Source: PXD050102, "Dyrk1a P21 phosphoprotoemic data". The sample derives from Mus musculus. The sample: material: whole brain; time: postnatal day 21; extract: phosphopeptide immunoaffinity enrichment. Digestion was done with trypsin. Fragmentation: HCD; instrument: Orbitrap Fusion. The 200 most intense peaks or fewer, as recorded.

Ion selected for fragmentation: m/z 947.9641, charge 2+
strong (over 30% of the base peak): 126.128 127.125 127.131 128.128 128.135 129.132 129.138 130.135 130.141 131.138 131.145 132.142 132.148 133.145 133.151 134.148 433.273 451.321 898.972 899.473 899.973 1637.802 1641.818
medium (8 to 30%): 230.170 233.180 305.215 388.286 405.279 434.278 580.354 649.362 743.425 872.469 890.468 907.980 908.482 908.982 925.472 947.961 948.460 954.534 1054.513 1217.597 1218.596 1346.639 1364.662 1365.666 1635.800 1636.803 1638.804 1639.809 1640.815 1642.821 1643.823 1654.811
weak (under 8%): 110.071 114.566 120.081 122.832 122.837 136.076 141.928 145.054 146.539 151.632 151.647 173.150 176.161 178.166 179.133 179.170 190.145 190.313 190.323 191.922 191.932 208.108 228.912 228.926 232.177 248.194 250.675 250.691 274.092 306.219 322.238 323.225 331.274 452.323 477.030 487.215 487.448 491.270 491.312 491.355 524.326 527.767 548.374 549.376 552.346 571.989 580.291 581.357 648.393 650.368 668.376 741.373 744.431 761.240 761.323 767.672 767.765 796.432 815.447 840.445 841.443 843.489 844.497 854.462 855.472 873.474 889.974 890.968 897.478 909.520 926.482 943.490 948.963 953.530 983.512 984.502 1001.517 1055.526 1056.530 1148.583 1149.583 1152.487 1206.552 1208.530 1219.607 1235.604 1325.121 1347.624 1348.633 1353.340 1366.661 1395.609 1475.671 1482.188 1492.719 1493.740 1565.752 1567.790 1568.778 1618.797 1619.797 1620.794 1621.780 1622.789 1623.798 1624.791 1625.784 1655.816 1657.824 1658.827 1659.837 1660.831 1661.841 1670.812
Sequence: (tmtpro)-QFS(ph)FEEYEK(tmtpro) (firm, 99%)
PTMs: a TMTpro tag on the N-terminus, phosphorylation on S3 and a TMTpro tag on K9 | Chemical formula: C72[13C]14H126N13[15N]4O28P | Theoretical neutral mass: 1893.9047 Da | Matched intensity: 69% | Bond coverage: 7 of 8 | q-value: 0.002 | Organism: Mus musculus | Measured neutral mass: 1893.914 Da | Specificity: one end was not made by the enzyme | Residues whose order the peaks leave open: F2-S3
Matched peaks: immonium F (120.081), tag reporter (126.128), tag reporter (127.125), tag reporter (127.131), tag reporter (128.128), tag reporter (128.135), tag reporter (129.132), tag reporter (129.138), tag reporter (130.135), tag reporter (130.141), tag reporter (131.138), tag reporter (131.145), tag reporter (132.142), tag reporter (132.148), tag reporter (133.145), tag reporter (133.151), tag reporter (134.148), immonium Y (136.076), whole tag (305.215), whole tag iso1 (306.219), a1 (405.279), b1 (433.273), b1 iso1 (434.278), y1 (451.321), y1 iso1 (452.323), a2 (552.346), y2 (580.354), y2 iso1 (581.357), b3-H3PO4 (649.362), b3-H3PO4 iso1 (650.368), y3 (743.425), y3 iso1 (744.431), b4-H3PO4 (796.432), y4-H2O (854.462), y4-H2O iso1 (855.472), y4 (872.469), y4 iso1 (873.474), p-H3PO4++ (898.972), p-H3PO4++ iso1 (899.473), p-H3PO4++ iso2 (899.973), b5-H3PO4 (925.472), b5-H3PO4 iso1 (926.482), p++ (947.961), p++ iso1 (948.460), p++ iso2 (948.963), y5-H2O (983.512), y5 (1001.517), b6-H3PO4 (1054.513), y6 (1148.583), y6 iso1 (1149.583), b6 (1152.487), b7-H3PO4 (1217.597), b7-H3PO4 iso1 (1218.596), b7-H3PO4 iso2 (1219.607), b8-H3PO4 (1346.639), y8-H3PO4 (1364.662), y8-H3PO4 iso1 (1365.666), y8-H3PO4 iso2 (1366.661)